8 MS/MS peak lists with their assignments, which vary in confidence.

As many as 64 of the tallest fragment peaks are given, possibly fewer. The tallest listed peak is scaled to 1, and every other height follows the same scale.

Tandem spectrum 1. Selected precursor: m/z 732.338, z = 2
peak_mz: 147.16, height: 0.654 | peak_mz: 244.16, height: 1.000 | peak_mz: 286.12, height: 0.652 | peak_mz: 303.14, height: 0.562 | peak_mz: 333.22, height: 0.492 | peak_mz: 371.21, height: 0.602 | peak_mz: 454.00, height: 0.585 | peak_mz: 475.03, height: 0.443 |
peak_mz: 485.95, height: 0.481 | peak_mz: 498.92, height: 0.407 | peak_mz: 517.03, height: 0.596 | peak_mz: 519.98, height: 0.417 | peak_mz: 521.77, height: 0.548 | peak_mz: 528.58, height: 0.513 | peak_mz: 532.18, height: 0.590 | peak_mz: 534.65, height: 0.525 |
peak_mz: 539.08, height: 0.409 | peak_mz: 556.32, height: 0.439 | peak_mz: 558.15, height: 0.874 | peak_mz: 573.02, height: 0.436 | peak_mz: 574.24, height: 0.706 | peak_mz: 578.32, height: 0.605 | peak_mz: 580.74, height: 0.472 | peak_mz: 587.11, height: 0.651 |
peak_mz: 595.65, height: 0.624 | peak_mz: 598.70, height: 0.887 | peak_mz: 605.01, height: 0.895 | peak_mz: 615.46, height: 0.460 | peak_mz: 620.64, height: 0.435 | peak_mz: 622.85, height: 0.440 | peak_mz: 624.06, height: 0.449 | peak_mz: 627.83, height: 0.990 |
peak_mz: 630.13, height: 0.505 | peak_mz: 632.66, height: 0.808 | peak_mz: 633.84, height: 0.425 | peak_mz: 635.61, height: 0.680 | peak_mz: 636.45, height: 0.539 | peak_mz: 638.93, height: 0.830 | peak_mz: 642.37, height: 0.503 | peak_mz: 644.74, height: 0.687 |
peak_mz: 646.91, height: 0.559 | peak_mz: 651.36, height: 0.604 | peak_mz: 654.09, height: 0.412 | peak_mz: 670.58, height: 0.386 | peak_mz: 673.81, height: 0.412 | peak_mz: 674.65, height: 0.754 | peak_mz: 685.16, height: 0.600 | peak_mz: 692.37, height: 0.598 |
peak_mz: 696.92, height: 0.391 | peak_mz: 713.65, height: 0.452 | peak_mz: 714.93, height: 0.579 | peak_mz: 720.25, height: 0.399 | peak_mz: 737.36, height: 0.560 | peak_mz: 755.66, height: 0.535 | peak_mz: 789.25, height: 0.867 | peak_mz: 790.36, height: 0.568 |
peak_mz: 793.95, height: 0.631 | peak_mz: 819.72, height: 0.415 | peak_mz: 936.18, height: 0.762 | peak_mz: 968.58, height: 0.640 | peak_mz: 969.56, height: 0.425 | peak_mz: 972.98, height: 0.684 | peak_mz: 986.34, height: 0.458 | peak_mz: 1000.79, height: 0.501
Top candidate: no reliable match
Precursor neutral mass: 1462.661 Da

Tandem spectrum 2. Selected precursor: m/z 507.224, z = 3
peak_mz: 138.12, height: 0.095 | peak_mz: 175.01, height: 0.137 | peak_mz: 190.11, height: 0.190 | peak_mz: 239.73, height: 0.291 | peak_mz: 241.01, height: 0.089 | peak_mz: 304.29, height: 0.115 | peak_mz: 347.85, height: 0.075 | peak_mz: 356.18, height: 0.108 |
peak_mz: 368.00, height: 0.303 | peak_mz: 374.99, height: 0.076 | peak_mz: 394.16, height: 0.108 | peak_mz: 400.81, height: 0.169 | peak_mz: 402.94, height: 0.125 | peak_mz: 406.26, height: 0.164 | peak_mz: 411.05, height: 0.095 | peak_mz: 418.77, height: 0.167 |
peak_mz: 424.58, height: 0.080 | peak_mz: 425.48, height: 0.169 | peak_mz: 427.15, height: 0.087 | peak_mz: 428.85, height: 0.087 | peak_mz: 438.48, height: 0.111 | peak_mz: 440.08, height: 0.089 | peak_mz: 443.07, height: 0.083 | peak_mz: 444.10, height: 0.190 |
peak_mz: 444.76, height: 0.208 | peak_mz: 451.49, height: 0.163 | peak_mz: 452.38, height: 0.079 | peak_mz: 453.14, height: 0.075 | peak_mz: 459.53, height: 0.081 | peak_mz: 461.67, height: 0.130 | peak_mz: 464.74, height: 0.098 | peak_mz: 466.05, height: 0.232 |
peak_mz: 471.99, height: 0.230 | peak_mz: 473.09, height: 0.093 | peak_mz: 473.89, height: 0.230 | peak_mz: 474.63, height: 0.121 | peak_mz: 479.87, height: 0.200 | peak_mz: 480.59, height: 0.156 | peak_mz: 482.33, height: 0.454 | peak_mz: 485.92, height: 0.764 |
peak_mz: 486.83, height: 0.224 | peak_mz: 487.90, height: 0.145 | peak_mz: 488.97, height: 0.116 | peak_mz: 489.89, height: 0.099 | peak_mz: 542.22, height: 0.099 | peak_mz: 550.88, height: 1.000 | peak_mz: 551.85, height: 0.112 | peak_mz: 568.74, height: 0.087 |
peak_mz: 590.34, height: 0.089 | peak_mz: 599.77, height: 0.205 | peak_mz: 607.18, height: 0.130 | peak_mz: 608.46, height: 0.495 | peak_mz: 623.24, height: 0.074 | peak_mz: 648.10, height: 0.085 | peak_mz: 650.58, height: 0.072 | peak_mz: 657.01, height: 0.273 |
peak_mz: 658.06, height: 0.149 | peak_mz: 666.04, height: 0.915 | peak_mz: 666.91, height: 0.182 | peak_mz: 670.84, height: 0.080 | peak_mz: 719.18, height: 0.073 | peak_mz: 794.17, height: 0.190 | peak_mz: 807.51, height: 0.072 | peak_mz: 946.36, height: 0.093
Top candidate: (ac)-M(ox)DDHNLEEFRR, 0.99
Modifications: acetylation on the N-terminus and oxidation on M1; Elemental formula: C62H94N20O23S; Calculated monoisotopic mass: 1518.6521 Da; Backbone bonds with an ion: 7 of 10; Precursor neutral mass: 1518.650 Da
Peak assignments: {"550.88": "y8 2+", "666.04": "y10 2+", "608.46": "y9 2+", "482.33": "y7 2+", "190.11": "b1", "425.48": "y6 2+", "175.01": "y1", "607.18": "y4", "304.29": "y4 2+", "590.34": "y4-NH3"}

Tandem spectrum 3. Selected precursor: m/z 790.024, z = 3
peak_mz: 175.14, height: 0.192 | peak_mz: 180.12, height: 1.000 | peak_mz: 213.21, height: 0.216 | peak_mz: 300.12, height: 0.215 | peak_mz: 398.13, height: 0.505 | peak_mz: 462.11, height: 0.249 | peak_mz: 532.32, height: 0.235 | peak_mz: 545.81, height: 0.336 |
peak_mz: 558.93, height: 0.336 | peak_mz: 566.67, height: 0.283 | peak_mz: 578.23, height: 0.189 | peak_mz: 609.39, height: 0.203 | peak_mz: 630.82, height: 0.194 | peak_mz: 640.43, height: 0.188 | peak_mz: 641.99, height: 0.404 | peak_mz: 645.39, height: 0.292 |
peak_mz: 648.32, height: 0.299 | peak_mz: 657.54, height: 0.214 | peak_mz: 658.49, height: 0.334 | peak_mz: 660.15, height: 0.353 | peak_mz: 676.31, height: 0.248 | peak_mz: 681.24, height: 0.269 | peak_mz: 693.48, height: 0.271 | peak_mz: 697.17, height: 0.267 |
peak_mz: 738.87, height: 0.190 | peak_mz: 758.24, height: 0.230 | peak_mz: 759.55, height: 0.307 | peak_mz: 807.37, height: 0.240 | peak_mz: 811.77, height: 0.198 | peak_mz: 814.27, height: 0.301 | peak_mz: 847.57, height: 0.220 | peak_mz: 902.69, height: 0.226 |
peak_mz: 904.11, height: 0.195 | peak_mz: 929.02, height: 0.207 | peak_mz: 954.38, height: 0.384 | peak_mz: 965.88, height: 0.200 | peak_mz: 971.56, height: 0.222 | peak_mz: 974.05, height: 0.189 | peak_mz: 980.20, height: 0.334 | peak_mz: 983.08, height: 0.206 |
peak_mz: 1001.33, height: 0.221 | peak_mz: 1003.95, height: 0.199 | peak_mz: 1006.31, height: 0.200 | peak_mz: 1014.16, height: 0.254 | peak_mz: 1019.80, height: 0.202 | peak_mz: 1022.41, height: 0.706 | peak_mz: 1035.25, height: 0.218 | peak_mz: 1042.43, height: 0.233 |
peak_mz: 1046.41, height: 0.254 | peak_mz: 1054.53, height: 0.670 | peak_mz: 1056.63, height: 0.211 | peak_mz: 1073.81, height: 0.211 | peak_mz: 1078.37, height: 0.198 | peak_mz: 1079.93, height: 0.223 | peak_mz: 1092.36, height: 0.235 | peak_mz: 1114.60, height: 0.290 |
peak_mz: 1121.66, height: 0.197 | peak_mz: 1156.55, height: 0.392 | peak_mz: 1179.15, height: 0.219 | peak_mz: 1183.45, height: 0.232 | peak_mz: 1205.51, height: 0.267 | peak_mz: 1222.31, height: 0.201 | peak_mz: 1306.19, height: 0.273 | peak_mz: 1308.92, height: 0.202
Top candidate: no confident match
Precursor neutral mass: 2367.050 Da

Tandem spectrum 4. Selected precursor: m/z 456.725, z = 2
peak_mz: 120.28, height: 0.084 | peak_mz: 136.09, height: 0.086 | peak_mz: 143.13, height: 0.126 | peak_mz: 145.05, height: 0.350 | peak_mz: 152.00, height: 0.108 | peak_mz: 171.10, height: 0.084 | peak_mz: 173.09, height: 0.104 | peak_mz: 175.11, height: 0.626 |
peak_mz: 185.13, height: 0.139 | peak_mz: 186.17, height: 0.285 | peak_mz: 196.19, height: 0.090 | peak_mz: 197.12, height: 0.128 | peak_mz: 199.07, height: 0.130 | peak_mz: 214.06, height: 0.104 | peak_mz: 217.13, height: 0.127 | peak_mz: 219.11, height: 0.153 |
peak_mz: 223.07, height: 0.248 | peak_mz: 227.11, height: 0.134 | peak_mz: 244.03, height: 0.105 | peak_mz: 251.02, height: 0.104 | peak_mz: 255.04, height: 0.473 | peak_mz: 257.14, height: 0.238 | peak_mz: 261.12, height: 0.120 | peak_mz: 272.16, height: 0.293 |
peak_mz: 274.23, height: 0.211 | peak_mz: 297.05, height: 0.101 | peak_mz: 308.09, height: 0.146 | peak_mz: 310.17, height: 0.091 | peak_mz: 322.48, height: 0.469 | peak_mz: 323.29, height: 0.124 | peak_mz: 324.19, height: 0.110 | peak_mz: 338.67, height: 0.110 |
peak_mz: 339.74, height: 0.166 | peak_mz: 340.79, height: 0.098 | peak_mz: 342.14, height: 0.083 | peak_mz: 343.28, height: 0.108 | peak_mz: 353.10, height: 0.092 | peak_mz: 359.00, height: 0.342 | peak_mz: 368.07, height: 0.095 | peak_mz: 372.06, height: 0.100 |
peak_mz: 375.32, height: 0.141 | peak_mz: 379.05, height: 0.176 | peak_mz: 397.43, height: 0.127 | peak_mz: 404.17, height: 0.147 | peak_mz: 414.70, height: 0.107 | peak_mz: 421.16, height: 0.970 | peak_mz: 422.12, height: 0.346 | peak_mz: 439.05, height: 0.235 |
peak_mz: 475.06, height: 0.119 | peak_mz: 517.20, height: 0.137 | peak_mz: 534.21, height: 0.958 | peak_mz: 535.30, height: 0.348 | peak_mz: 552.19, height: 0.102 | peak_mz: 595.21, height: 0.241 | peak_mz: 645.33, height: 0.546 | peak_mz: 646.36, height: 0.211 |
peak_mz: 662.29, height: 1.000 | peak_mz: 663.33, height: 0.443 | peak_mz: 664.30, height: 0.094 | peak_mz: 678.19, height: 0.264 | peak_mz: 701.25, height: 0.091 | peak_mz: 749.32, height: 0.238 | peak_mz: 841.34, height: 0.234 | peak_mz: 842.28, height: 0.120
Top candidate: QGM(ox)ASVFR with an M+1 precursor, 0.95
Modifications: oxidation on M3; Elemental formula: C38H62N12O12S; Calculated monoisotopic mass: 910.4331 Da; Backbone bonds with an ion: 5 of 7; Precursor neutral mass: 911.435 Da (M+1 peak)
Peak assignments: {"421.16": "y3", "175.11": "y1", "255.04": "y4 2+", "322.48": "y2", "422.12": "y3 M+1", "186.17": "b2", "404.17": "b4", "120.28": "immonium F"}

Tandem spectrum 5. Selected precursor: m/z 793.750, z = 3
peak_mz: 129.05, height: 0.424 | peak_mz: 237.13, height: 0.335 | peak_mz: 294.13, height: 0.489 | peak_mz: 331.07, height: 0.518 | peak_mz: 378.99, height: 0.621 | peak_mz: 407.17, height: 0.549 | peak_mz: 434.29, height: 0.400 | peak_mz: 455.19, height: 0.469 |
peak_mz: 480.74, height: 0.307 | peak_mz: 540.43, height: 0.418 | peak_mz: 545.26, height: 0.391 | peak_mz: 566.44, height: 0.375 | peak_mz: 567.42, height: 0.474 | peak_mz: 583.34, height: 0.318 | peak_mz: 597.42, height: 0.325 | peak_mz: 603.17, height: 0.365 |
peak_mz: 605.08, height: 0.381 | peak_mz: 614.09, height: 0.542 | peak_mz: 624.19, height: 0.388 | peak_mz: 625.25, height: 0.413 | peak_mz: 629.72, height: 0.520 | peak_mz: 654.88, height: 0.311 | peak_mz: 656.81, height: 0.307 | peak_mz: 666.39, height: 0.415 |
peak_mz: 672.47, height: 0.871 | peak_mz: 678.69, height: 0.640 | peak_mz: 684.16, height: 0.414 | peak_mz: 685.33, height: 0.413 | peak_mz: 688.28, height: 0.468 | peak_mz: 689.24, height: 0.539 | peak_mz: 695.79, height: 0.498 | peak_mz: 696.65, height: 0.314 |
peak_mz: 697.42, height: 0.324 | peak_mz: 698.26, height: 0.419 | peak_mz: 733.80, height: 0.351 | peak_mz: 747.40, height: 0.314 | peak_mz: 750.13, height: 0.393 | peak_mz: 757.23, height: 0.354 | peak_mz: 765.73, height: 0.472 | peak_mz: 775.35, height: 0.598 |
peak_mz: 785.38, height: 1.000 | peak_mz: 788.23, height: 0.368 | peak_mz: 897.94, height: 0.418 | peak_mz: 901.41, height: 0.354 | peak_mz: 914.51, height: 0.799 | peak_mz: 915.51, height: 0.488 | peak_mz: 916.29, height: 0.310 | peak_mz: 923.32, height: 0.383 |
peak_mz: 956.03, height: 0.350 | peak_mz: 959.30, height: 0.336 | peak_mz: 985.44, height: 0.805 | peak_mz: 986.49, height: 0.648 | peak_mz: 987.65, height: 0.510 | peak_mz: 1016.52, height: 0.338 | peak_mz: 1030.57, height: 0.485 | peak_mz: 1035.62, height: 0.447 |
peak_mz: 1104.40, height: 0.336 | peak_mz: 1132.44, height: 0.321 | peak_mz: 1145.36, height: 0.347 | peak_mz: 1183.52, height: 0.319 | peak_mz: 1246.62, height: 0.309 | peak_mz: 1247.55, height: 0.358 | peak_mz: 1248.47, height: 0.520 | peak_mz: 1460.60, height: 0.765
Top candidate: unknown
Precursor neutral mass: 2378.228 Da

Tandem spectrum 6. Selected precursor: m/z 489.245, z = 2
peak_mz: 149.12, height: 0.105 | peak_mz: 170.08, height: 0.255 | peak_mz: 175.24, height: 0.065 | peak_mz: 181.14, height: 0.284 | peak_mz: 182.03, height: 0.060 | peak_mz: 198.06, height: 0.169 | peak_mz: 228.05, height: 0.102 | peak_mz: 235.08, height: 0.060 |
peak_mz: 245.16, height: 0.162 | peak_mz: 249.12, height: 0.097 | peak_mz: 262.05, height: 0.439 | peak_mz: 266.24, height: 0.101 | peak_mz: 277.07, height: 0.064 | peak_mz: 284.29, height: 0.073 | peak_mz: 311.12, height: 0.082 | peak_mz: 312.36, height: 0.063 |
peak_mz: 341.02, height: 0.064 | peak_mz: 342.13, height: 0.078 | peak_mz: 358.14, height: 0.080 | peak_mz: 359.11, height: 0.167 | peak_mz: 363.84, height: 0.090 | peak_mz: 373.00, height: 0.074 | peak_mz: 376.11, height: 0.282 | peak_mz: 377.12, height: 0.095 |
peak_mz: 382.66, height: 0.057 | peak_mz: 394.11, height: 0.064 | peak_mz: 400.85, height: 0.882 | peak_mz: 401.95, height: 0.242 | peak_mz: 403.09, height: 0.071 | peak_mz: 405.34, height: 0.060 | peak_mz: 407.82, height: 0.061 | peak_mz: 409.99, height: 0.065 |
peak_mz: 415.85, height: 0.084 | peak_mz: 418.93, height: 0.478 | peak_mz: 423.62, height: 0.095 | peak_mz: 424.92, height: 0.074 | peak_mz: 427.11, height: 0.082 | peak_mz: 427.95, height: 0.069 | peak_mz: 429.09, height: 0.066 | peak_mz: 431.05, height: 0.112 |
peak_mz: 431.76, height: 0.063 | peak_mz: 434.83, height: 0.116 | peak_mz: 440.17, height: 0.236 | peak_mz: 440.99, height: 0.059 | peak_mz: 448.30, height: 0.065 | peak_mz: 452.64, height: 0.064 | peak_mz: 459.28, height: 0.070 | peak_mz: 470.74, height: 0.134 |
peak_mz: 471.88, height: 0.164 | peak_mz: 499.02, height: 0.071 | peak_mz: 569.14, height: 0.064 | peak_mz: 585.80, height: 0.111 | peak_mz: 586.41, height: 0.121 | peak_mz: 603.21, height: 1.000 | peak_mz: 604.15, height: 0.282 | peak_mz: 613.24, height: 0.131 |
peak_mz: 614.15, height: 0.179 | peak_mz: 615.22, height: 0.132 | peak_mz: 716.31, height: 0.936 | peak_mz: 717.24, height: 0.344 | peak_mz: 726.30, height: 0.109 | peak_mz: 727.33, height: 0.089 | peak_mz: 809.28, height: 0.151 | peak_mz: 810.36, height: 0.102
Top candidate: NM(ox)ININSR, 0.99
Modifications: oxidation on M2; Elemental formula: C38H68N14O14S; Calculated monoisotopic mass: 976.4760 Da; Backbone bonds with an ion: 3 of 7; Precursor neutral mass: 976.475 Da
Peak assignments: {"603.21": "y5", "716.31": "y6", "262.05": "y2 or b2", "717.24": "y6 M+1", "376.11": "y3", "604.15": "y5 M+1", "359.11": "y3-NH3 or y6 2+", "377.12": "y3 M+1"}

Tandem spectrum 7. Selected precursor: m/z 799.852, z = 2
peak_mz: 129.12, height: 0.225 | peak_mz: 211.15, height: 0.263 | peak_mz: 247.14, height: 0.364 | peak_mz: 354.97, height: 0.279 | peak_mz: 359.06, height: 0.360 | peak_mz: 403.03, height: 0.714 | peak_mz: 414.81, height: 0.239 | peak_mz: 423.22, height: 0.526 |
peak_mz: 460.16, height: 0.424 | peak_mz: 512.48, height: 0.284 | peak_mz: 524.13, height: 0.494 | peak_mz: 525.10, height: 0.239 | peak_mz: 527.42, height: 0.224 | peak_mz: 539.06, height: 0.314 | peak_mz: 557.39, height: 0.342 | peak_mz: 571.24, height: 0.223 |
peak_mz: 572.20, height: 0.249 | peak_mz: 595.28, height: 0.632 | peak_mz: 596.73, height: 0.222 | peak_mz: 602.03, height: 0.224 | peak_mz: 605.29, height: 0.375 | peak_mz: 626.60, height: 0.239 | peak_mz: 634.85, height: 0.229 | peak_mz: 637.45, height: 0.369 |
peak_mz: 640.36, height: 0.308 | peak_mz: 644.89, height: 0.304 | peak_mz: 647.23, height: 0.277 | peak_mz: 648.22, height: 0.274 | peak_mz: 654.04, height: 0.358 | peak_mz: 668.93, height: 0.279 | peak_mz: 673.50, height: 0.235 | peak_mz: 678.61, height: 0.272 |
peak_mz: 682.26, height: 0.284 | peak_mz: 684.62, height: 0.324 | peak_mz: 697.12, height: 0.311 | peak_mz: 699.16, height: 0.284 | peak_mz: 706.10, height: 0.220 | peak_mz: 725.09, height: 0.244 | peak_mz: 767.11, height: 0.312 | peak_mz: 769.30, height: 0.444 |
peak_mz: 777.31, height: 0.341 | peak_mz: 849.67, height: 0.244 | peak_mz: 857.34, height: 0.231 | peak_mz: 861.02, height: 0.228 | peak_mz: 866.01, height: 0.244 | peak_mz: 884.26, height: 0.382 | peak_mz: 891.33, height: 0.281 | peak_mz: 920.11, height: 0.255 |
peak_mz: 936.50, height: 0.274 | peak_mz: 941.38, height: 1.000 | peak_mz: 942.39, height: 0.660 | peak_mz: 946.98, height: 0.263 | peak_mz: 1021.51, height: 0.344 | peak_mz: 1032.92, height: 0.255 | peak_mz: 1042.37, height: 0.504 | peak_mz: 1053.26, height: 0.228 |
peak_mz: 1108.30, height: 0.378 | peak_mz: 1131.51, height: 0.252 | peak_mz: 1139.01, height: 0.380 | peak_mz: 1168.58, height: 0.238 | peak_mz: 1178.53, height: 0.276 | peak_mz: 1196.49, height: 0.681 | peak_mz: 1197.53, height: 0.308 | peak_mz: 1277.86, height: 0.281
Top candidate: (-nh3)-QYQGPTGDSSATFEK, 0.99
Modifications: ammonia loss on the N-terminus; Elemental formula: C69H99N17O27; Calculated monoisotopic mass: 1597.6896 Da; Backbone bonds with an ion: 10 of 14; Precursor neutral mass: 1597.689 Da
Peak assignments: {"941.38": "y9", "403.03": "b3", "1196.49": "y12", "942.39": "y9 M+1", "595.28": "y5", "423.22": "y3", "1042.37": "y10", "524.13": "y4", "769.30": "y7", "460.16": "b4", "884.26": "y8", "247.14": "a2", "1197.53": "y12 M+1", "682.26": "y6", "1178.53": "y12-H2O", "129.12": "y1-H2O"}

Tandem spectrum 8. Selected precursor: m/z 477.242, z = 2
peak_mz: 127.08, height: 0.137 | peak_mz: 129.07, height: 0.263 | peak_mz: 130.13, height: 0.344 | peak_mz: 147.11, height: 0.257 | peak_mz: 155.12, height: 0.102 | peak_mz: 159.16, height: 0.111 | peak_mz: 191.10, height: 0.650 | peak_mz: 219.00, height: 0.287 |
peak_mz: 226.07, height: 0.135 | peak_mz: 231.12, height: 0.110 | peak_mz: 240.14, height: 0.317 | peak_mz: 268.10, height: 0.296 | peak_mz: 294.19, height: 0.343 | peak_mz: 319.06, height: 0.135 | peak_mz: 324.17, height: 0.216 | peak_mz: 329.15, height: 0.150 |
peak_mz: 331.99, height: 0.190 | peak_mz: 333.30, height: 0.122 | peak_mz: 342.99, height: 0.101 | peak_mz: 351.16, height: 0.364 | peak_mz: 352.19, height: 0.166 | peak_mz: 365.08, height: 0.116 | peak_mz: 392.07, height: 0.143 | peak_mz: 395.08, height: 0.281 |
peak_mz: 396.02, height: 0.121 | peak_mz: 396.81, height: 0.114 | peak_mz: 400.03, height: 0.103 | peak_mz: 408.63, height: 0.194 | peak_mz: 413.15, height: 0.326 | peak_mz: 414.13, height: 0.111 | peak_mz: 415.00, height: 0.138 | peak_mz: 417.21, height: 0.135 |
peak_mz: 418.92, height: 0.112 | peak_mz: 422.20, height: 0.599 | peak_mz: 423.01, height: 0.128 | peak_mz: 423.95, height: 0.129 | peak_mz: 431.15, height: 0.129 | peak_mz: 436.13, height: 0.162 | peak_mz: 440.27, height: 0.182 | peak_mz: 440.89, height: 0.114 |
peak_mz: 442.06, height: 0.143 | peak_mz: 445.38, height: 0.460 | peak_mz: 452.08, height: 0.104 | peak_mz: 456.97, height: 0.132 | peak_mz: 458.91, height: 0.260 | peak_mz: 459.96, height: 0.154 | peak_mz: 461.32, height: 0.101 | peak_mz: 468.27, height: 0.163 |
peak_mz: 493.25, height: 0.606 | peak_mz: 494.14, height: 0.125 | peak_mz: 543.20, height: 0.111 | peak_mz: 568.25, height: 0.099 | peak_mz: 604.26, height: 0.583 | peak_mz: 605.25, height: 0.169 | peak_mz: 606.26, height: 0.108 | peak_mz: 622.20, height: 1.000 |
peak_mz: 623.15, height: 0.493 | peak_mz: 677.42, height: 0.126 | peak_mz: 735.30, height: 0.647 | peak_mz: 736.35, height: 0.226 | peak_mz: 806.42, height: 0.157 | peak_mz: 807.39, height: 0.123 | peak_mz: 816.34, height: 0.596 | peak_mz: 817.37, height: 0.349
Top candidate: M(ox)AIEAAGFK, 0.99
Modifications: oxidation on M1; Elemental formula: C42H68N10O13S; Calculated monoisotopic mass: 952.4688 Da; Backbone bonds with an ion: 8 of 8; Precursor neutral mass: 952.469 Da
Peak assignments: {"622.20": "y6", "191.10": "a2", "735.30": "y7", "493.25": "y5", "422.20": "y4", "623.15": "y6 M+1", "351.16": "y3", "294.19": "y2", "219.00": "b2", "129.07": "y1-H2O", "147.11": "y1", "736.35": "y7 M+1", "331.99": "b3", "468.27": "precursor-H2O 2+", "806.42": "y8", "423.01": "y4 M+1", "494.14": "y5 M+1"}

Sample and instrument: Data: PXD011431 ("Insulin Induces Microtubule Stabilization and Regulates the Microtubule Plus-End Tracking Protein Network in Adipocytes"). The study covers Rattus norvegicus and Mus musculus. The study asks how insulin regulates microtubules and the plus-end tracking protein network, centred on CLASP2 and G2L1, in 3T3-L1 adipocytes. Targeted phosphoproteomics of immunoprecipitated proteins in insulin-treated versus untreated cells, and G2L1 interactome studies, were done by gel-based LC-MS. Immunoprecipitation, SDS-PAGE with Coomassie stain; interactome lanes cut into seven slices or single protein bands excised; in-gel trypsin digestion, C18 desalting; LC-MS/MS on Orbitrap Elite and Orbitrap Fusion Lumos. The fragment scans are low resolution (about ±0.5 m/z).